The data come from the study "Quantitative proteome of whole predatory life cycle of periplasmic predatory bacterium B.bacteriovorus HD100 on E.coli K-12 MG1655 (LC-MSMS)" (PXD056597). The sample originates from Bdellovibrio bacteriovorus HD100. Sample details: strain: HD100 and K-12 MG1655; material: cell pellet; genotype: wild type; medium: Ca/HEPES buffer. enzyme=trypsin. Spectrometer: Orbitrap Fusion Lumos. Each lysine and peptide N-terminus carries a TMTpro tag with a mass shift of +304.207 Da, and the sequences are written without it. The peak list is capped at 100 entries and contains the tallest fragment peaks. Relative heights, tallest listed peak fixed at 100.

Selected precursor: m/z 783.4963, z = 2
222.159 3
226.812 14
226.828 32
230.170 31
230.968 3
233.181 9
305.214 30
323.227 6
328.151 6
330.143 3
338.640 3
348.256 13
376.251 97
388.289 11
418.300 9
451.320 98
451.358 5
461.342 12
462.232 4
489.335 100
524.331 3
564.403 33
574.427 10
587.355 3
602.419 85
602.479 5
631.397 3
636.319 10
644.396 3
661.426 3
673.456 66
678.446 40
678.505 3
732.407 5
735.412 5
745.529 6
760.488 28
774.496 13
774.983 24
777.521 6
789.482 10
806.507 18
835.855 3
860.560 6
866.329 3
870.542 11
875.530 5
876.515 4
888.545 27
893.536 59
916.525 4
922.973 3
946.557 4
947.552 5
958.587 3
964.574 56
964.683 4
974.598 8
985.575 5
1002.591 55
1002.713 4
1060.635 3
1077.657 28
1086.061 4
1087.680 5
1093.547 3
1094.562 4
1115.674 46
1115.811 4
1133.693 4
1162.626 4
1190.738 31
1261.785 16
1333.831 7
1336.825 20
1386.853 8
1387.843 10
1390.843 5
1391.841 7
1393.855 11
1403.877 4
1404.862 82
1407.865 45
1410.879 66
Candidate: ALLASQNIK
Confidence: secure, 99%
Modified residues: only the fixed ones; Molecular formula: C58[13C]14H126N14[15N]4O19; Error: -1.1 ppm; Intensity explained: 66%; Backbone bonds with an ion: 8 of 8; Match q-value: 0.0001; Protein: Lipoprotein (Bd1804, Q6MM41); Protein positions: 90-98; Species: Bdellovibrio bacteriovorus; Stretches of unproven order: none
Annotated peaks: 305.214 cleaved tag, 330.143 int. SQN, 348.256 a1+, 376.251 b1+, 451.320 y1+, 461.342 a2+, 489.335 b2+, 564.403 y2+, 574.427 a3+, 602.419 b3+, 661.426 y3-NH3+, 673.456 b4+, 678.446 y3+, 760.488 b5+, 774.496 precursor-H2O++, 774.983 precursor-NH3++, 789.482 y4-NH3+, 806.507 y4+, 870.542 b6-H2O+, 875.530 y5-H2O+, 876.515 y5-NH3+, 888.545 b6+, 893.536 y5+, 946.557 y6-H2O+, 947.552 y6-NH3+, 964.574 y6+, 974.598 a7+, 1002.591 b7+, 1060.635 y7-NH3+, 1077.657 y7+, 1087.680 a8+, 1115.674 b8+, 1190.738 y8+